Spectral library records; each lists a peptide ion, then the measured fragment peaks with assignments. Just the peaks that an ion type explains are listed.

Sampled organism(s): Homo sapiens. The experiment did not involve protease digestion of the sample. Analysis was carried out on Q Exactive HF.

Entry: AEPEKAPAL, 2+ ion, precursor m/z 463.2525
70.066|41 immonium P / 86.097|20 immonium L/I / 102.056|30 immonium E / 132.102|27 y1 / 173.093|161 a2 / 201.088|103 b2
227.103|16 internal EP / 300.193|28 y3 / 355.198|19 internal PEK / 426.236|103 internal PEKA / 499.325|23 y5 / 594.327|109 internal PEKAPA
628.364|15 y6 / 725.424|1000 y7
Posterior probability: 99%

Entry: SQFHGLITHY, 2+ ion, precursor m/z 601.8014
84.045|18 immonium Q-NH3 / 86.097|75 immonium L/I / 110.072|1000 immonium H / 120.081|70 immonium F / 136.076|68 immonium Y / 182.082|25 y1
195.088|20 internal HG / 199.072|37 b2-NH3 / 216.098|425 b2 / 239.114|85 internal TH / 257.140|79 internal FH-CO / 285.135|72 internal FH
301.130|28 y2-H2O / 308.172|28 internal HGL / 319.141|291 y2 / 342.157|19 internal FHG / 363.167|48 b3 / 420.188|152 y3
421.257|18 internal HGLI / 455.240|24 internal FHGL / 472.233|67 a4 / 500.225|90 b4 / 533.274|52 y4 / 557.247|88 b5
642.337|47 a6 / 646.356|28 y5 / 670.331|154 b6 / 685.367|23 y6-H2O / 703.377|288 y6 / 755.420|23 a7
783.416|141 b7 / 822.424|23 y7-H2O / 840.437|375 y7 / 866.453|353 b8-H2O / 884.465|107 b8 / 987.504|235 y8
1021.529|26 b9
Posterior probability: 99%